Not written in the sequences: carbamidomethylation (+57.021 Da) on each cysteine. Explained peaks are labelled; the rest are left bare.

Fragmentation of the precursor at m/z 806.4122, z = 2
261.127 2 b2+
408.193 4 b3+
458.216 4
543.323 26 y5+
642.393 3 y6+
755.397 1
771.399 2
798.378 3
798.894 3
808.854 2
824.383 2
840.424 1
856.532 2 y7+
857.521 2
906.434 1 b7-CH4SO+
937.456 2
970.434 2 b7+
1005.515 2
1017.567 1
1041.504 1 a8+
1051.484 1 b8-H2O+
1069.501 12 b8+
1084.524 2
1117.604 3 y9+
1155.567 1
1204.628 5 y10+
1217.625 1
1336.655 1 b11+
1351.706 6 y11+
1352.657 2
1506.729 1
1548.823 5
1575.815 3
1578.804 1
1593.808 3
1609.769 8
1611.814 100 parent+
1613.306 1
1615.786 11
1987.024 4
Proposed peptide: M(ox)LFSTCK(hib)VPGITR
Confidence: fairly high
Lower-ranked matches: none close
Modifications: oxidation on M1 and hydroxyisobutyrylation on K7 | Molecular formula: C70H118N18O21S2 | Error: -3.8 ppm | Backbone bonds with an ion: 7 of 12 | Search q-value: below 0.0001 | Source protein: Peroxisomal carnitine O-octanoyltransferase (Crot, Q9DC50) | Stretches of unproven order: M1-L2, T5-C6, P9-I11, T12-R13

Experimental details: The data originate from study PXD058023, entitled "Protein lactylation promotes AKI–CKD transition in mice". Organism: Mus musculus. Sample conditions: material: kidney. The peptides come from proteins digested with trypsin. Spectra were acquired on timsTOF Pro. Processing: isotope clusters collapsed and converted to charge 1; other peaks left as measured.